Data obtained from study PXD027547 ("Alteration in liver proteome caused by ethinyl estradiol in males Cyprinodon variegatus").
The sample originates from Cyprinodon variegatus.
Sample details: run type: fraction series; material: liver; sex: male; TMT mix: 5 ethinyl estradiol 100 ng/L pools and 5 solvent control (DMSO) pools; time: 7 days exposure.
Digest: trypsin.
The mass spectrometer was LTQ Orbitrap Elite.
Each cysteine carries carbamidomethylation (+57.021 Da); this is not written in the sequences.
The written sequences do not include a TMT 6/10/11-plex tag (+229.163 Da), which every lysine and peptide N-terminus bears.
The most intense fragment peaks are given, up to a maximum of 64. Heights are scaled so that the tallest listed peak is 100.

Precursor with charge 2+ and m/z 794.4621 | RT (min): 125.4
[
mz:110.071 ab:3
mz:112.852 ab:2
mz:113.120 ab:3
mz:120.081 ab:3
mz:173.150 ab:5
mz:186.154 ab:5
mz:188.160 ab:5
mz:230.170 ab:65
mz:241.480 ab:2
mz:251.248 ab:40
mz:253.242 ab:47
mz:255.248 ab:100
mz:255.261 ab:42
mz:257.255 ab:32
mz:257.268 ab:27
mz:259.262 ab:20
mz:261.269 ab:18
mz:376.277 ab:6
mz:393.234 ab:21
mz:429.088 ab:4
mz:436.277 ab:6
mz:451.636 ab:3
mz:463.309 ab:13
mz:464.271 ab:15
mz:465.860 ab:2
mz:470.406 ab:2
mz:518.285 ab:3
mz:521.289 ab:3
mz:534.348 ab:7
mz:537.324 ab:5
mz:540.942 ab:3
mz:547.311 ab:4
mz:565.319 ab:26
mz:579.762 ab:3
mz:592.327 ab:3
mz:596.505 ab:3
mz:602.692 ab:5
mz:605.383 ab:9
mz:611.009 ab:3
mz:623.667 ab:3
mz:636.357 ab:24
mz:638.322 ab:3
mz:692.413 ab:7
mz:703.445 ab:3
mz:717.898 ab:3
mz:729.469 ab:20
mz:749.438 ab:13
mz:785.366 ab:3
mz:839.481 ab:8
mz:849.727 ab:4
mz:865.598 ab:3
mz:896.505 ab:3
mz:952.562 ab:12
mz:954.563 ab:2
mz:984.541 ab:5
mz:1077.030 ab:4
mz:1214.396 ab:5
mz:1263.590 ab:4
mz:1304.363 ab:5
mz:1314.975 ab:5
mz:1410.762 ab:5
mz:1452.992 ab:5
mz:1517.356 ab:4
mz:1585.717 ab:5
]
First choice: YATALFSAASK
Estimated confidence: confident
Modified residues: only the fixed ones; Chemical formula: C68[13C]8H120N14[15N]2O20; Error: +1.4 ppm; Matched intensity: 34%; Measured neutral mass: 1586.910 Da
Peak identities: y1 at 376.277, y2 at 463.309, y3 at 534.348, y4 at 605.383, y5 at 692.413, y6 at 839.481, y7 at 952.562, b1 at 393.234, b2 at 464.271, b3 at 565.319, b4 at 636.357, b5 at 749.438, b6 at 896.505, b3-H2O at 547.311, a2 at 436.277, a3 at 537.324, imm. F at 120.081, cleaved tag at 230.170